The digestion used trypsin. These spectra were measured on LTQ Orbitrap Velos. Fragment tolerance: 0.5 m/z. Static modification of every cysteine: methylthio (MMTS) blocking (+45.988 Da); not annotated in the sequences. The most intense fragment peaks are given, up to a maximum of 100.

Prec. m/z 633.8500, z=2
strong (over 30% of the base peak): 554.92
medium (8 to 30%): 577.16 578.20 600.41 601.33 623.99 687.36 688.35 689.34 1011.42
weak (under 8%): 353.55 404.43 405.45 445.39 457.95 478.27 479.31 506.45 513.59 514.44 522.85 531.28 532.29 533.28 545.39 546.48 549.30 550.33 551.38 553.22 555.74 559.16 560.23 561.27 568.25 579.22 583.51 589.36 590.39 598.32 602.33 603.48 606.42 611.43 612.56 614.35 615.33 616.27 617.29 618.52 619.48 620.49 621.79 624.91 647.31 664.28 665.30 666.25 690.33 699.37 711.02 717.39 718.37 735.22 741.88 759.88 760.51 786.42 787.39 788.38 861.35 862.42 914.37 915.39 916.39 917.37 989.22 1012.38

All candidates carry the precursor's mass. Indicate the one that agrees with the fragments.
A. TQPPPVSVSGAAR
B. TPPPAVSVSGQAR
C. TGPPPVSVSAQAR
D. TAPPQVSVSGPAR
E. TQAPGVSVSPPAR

C = TGPPPVSVSAQAR. The b and y ion matches total 4 for A, 2 for B, 12 for C, 1 for D and 1 for E.

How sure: good
Annotated peaks: 532.29 [y5], 718.37 [y7], 914.37 [y9], 1011.42 [y10], 506.45 [y10²⁺], 554.92 [y11²⁺], 549.30 [b6], 533.28 [y5 isotope], 915.39 [y9 isotope], 1012.38 [y10 isotope]